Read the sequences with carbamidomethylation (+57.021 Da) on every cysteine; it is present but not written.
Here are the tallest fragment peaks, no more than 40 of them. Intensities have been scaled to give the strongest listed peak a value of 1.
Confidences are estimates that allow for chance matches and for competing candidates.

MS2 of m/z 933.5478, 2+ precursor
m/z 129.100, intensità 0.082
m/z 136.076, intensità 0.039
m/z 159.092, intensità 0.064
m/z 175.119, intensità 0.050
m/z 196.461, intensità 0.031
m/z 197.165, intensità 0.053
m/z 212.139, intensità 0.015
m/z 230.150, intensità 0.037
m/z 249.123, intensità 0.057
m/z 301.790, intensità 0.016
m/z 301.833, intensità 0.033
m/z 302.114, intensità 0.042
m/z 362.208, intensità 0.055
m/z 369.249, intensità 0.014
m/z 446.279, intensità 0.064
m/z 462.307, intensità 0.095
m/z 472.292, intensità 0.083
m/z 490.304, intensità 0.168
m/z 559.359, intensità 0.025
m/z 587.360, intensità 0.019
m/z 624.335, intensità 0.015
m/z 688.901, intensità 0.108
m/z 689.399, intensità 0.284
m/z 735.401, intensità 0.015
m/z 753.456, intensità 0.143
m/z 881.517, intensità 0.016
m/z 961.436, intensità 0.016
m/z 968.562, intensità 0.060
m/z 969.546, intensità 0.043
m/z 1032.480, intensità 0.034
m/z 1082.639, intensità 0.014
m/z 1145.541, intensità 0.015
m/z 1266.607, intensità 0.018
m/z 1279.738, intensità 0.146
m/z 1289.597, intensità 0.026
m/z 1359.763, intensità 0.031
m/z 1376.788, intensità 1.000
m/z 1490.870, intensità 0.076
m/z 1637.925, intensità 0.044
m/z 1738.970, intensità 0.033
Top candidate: KTFLPPTLSQPSPALLR
Conf.: 90%
PTMs: none | Calculated mass: 1865.0775 Da | Error: +1.9 ppm | Explained intensity: 67% | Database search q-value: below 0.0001 | From protein: phosphoserine transaminase (SMACR_04494, A0A8S9A163)
Assigned peaks: 175.119 [y1], 212.139 [b2-18], 230.150 [b2], 249.123 [internal-TF], 362.208 [internal-TFL], 462.307 [a4], 472.292 [b4-18], 490.304 [b4], 559.359 [a5], 587.360 [b5], 624.335 [internal-PPTLSQ], 688.901 [y13^2], 753.456 [y7], 881.517 [y8], 968.562 [y9], 1279.738 [y12], 1359.763 [y13-17], 1376.788 [y13]

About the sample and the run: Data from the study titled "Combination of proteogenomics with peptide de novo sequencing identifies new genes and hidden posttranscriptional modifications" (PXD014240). Origin (species): Sordaria macrospora. Sample conditions: strain: R19027 (wild type); genotype: wild type; genome: PRJNA391581; material: mycelium; time: 7 days; medium: BMM liquid medium; method: trypsin digestion, pH 8. Cleavage enzyme: trypsin.